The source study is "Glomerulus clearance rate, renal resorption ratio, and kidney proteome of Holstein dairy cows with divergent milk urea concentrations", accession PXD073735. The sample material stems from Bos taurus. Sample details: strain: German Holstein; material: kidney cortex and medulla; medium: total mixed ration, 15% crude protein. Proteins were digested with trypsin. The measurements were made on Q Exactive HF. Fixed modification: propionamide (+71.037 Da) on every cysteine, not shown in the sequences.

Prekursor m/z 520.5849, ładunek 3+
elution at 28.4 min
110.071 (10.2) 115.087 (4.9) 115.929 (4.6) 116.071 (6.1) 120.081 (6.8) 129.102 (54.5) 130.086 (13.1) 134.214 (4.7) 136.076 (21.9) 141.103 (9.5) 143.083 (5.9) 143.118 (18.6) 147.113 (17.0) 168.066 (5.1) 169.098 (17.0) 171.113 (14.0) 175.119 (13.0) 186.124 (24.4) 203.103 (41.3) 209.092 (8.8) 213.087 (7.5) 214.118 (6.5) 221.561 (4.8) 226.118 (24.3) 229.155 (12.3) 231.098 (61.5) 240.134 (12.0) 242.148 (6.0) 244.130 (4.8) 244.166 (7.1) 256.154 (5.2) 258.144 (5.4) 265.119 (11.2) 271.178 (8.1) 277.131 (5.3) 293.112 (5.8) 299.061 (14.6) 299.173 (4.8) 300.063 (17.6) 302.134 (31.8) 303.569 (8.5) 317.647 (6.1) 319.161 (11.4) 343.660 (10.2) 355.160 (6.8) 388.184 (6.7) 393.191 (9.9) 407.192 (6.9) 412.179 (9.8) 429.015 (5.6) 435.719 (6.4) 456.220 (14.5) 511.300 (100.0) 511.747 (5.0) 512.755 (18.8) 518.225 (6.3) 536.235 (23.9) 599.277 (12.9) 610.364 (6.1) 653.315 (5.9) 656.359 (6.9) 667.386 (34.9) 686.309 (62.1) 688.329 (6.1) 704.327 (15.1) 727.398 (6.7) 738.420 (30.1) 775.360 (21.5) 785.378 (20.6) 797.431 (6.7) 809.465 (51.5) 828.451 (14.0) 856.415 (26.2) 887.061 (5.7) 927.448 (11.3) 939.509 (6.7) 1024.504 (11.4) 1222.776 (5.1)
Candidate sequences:
1. DKYEPAAVSE[+14.0157]HGDK	90%
Elemental formula: C67H102N18O25; Precursor mass error: +4.2 ppm; Bonds covered: 11 of 13; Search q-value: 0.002; Protein: Sodium/potassium-transporting ATPase subunit alpha-1 (ATP1A1, Q08DA1); Order not fixed by the main ion series: D1-K2, G12-D13
Ions assigned:
110.071 → imm. H
129.102 → y1-H2O
130.086 → y1-NH3
136.076 → imm. Y
147.113 → y1
226.118 → b2-H2O
240.134 → PAA internal
242.148 → AAV internal
244.130 → b2
258.144 → AVS internal
302.134 → y3-NH3
319.161 → y3
343.660 → y6²⁺
388.184 → b7²⁺
393.191 → y7²⁺
407.192 → b3
456.220 → y4
512.755 → y10²⁺
518.225 → b4-H2O
536.235 → b4
599.277 → y5
686.309 → y6
704.327 → b6
775.360 → b7
785.378 → y7
856.415 → y8
927.448 → y9
1024.504 → y10